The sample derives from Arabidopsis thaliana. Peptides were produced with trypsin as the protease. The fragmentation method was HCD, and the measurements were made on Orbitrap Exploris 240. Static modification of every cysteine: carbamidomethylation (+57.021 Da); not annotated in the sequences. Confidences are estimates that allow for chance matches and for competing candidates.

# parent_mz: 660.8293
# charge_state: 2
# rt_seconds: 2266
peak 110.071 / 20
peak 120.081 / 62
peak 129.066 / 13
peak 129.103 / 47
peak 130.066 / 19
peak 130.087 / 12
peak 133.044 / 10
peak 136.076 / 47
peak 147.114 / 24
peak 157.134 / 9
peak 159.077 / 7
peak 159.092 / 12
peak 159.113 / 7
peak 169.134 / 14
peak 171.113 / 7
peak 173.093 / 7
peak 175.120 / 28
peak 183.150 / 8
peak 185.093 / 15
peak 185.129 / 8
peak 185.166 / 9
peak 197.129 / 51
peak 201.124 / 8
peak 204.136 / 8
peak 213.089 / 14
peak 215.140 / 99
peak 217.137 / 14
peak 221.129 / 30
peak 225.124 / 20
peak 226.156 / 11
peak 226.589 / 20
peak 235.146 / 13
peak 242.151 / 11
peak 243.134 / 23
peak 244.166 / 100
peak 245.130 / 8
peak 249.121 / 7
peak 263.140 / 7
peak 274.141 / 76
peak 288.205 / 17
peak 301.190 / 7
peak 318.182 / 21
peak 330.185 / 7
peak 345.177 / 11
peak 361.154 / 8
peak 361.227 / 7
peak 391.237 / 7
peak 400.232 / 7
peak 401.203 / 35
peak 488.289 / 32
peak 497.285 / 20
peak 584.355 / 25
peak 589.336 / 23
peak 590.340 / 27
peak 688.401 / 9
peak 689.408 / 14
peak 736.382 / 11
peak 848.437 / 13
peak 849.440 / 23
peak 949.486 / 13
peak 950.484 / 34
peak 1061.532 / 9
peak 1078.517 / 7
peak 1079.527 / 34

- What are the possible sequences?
  1. EIETCVTPFPK (confidence 99%)

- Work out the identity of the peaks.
  147.11 → y1
244.17 → y2
391.24 → y3
488.29 → y4
589.34 → y5
688.40 → y6
848.44 → y7
949.49 → y8
1078.52 → y9
243.13 → b2
129.10 → y1-H2O
130.09 → y1-NH3
226.16 → y2-H2O
225.12 → b2-H2O
215.14 → a2
361.15 → internal TCV
120.08 → Imm-F
133.04 → Imm-C(cam)

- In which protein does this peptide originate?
  Probable methyltransferase PMT14 (At4g18030, Q94EJ6), residues 385 to 395.

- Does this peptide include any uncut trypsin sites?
  No site was missed.

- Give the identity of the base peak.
  The ion observed at m/z 244.166 is y2. It represents the last 2 residues (PK), charge 1+.

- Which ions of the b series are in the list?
  b2.